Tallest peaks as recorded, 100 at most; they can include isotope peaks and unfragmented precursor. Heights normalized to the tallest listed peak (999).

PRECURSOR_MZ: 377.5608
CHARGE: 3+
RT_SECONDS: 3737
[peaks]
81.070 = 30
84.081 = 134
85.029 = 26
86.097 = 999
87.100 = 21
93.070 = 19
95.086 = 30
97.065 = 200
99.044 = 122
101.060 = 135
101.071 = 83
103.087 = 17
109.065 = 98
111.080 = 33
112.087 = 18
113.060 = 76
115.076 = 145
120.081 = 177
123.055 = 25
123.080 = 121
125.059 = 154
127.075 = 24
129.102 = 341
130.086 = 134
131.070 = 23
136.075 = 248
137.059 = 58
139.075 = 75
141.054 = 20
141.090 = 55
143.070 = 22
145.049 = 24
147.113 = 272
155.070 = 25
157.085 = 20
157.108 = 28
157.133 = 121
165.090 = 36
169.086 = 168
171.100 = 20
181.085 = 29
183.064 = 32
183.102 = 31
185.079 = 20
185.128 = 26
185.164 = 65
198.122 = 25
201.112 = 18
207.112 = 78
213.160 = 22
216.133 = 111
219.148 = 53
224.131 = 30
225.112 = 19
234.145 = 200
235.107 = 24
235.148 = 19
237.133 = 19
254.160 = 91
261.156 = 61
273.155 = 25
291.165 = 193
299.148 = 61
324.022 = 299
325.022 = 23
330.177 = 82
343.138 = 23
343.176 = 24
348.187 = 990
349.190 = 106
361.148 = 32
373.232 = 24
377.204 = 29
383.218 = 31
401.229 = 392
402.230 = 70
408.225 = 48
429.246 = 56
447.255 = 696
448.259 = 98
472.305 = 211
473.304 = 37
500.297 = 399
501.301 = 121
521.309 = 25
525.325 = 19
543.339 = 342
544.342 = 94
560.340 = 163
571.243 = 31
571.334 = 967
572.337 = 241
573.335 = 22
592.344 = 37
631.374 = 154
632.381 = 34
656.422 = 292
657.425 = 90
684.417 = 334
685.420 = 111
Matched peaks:
147.113,y1 +K
234.145,y2 +S
291.165,y3 +G
348.187,y4 +G
447.255,y5 +V
224.131,y5(2+)
560.340,y6 +I
631.374,y7 +A
254.160,b2 +RP
401.229,b3 +F
500.297,b4 +V
571.334,b5 +A
684.417,b6 +I
129.102,y1-H2O
130.086,y1-NH3
216.133,y2-H2O
109.065,y2-NH3(2+)
273.155,y3-H2O
330.177,y4-H2O
429.246,y5-H2O
237.133,b2-NH3
383.218,b3-H2O
373.232,a3
472.305,a4
543.339,a5
656.422,a6
157.133,int AI-CO
185.128,int AI
185.164,int IV-CO
213.160,int IV
84.081,K-NH3 immonium
86.097,L/I immonium
112.087,R-NH3 immonium
120.081,F immonium
87.100,L/I immonium isotope
235.148,y2 isotope
349.190,y4 isotope
402.230,b3 isotope
448.259,y5 isotope
473.304,a4 isotope
501.301,b4 isotope
544.342,a5 isotope
572.337,b5 isotope
573.335,b5 2nd isotope
632.381,y7 isotope
657.425,a6 isotope
685.420,b6 isotope
Suggested sequence: RPFVAIVGGSK
Est. probability: 99%
Mods: none; Formula: C52H87N15O13; Explained intensity: 75%; Cleavages seen: 9 of 10; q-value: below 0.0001; Observed mass: 1129.661 Da; Residues whose order the peaks leave open: R1-P2

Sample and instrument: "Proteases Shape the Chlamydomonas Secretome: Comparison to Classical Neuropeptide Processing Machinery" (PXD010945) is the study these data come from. The sample under study is from Chlamydomonas reinhardtii. The sample: material: soluble secretome of mating gametes; extract: SDS-PAGE gel slice, tryptic digest. The proteins underwent trypsin digestion. Recorded on Orbitrap Fusion.